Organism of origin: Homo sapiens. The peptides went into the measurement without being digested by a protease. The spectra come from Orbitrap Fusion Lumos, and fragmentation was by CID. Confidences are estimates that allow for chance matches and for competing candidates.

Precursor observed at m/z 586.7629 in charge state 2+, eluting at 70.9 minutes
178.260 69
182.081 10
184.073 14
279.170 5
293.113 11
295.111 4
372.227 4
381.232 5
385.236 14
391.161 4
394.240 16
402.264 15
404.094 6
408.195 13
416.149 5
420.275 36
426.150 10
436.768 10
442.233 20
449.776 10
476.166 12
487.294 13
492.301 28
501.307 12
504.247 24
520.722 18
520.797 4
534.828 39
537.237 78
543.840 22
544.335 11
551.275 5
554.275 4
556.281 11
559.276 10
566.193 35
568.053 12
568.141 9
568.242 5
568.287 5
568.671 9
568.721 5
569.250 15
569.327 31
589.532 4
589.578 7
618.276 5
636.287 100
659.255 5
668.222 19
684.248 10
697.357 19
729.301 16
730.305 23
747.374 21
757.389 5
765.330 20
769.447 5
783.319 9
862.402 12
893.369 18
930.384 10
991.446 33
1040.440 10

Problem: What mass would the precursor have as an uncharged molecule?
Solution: 1171.511 Da, calculated as (m/z − 1.00728) × 2.

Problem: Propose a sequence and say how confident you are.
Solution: YMIEPIDEY - 99%

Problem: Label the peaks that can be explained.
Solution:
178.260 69 unassigned
182.081 10 y1
184.073 14 unassigned
279.170 5 unassigned
293.113 11 y2-H2O
295.111 4 b2
372.227 4 unassigned
381.232 5 unassigned
385.236 14 unassigned
391.161 4 unassigned
394.240 16 unassigned
402.264 15 unassigned
404.094 6 unassigned
408.195 13 b3
416.149 5 unassigned
420.275 36 unassigned
426.150 10 y3
436.768 10 unassigned
442.233 20 unassigned
449.776 10 unassigned
476.166 12 unassigned
487.294 13 unassigned
492.301 28 unassigned
501.307 12 unassigned
504.247 24 unassigned
520.722 18 unassigned
520.797 4 unassigned
534.828 39 unassigned
537.237 78 b4
543.840 22 unassigned
544.335 11 unassigned
551.275 5 unassigned
554.275 4 unassigned
556.281 11 unassigned
559.276 10 unassigned
566.193 35 unassigned
568.053 12 unassigned
568.141 9 unassigned
568.242 5 unassigned
568.287 5 unassigned
568.671 9 unassigned
568.721 5 unassigned
569.250 15 unassigned
569.327 31 unassigned
589.532 4 unassigned
589.578 7 unassigned
618.276 5 y5-H2O
636.287 100 y5
659.255 5 unassigned
668.222 19 unassigned
684.248 10 unassigned
697.357 19 unassigned
729.301 16 unassigned
730.305 23 unassigned
747.374 21 b6
757.389 5 unassigned
765.330 20 y6
769.447 5 unassigned
783.319 9 unassigned
862.402 12 b7
893.369 18 unassigned
930.384 10 unassigned
991.446 33 b8
1040.440 10 unassigned

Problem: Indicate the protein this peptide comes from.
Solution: Heat shock protein HSP 90-alpha (HSP90AA1, P07900), residues 520 to 528.

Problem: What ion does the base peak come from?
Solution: You are looking at y5 at m/z 636.287, which corresponds to the last 5 residues (PIDEY), charge 1+.